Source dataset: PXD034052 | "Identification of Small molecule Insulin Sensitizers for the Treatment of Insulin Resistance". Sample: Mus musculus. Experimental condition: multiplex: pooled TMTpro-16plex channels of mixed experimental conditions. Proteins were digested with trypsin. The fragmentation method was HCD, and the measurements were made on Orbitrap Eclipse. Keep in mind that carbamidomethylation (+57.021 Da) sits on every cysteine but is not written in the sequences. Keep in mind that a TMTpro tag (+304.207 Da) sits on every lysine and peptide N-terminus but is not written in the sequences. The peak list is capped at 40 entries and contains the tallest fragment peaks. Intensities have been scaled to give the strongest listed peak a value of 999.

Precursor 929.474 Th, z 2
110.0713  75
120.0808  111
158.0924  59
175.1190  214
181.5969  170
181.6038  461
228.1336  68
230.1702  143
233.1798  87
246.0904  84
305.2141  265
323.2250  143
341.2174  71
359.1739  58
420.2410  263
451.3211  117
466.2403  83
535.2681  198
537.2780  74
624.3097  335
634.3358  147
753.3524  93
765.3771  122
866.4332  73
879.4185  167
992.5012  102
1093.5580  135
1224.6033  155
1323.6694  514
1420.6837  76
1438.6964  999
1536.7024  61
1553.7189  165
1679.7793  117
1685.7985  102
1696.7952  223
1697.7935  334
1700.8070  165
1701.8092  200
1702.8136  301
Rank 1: N[+0.9840]DVMNLLESAGFSR
Reliability: 0.99
Runners-up: none close
Matched intensity: 61% | Bond coverage: 11 of 13 | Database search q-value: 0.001 | Protein: Structural maintenance of chromosomes protein 3 (Smc3, Q9CW03) | Protein positions: 119-132
Ions assigned: y1 (175.1190), y4 (466.2403), y5 (537.2780), y6 (624.3097), y7 (753.3524), y8 (866.4332), y10 (1093.5580), y11 (1224.6033), y12 (1323.6694), y13 (1438.6964), b1 (420.2410), b2 (535.2681), b3 (634.3358), b4 (765.3771), b5 (879.4185), b6 (992.5012), y1-NH3 (158.0924), y13-H2O (1420.6837), int. NL (228.1336), int. MN (246.0904), int. NLL (341.2174), int. MNL (359.1739), imm F (120.0808), cleaved tag (305.2141)